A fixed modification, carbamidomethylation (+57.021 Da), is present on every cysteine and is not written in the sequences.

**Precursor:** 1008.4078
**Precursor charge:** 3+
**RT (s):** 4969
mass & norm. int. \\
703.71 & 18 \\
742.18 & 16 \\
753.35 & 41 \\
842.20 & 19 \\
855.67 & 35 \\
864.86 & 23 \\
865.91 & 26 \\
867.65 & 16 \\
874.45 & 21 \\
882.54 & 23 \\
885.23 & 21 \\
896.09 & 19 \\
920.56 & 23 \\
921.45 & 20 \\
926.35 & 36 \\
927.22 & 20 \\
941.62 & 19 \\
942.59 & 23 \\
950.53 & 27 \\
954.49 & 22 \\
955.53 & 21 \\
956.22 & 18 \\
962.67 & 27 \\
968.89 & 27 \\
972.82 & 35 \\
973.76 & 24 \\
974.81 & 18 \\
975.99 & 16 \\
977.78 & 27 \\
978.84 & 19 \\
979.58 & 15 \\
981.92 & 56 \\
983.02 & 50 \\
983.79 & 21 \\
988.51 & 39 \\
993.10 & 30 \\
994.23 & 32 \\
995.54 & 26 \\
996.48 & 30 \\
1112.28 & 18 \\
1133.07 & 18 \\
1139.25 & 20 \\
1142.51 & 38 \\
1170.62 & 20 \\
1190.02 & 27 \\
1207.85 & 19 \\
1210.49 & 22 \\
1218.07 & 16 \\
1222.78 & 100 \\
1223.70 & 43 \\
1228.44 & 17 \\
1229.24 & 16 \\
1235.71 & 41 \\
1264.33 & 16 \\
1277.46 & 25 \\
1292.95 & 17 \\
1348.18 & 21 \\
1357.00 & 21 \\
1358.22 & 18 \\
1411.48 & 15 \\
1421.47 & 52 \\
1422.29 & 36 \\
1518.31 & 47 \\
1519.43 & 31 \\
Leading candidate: EDLAALEKDYEEVGM(ox)DSGEGEGEGGEEY
P(correct): 0.99
Molecular formula: C124H183N29O57S | Monoisotopic mass: 3022.2033 Da | Error: -0.6 ppm | Cleavages seen: 11 of 27 | Order not fixed by the main ion series: E1-E7, K8-E11, E12-V13, G14-M15, D16-S17, G18-E19, G20-E21, G22-E23, G25-E26
Ion assignments:
- 926.35: y9
- 1112.28: y11
- 1518.31: y15
- 742.18: b7
- 1277.46: b11
- 753.35: b13^2
- 855.67: b15^2
- 1142.51: b21^2
- 1235.71: b23^2
- 1264.33: b24^2
- 1357.00: b26^2
- 1421.47: b27^2
- 1348.18: b26-H2O^2
- 927.22: y9 iso1
- 1519.43: y15 iso1

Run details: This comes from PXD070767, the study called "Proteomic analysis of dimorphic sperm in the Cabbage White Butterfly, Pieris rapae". This one is from Pieris rapae rapae. Experimental condition: health: wild-caught adult male. Cleaved with trypsin. For these measurements the instrument was Orbitrap Fusion Lumos and fragmentation was done by CID. Fragment tolerance: 0.5 m/z.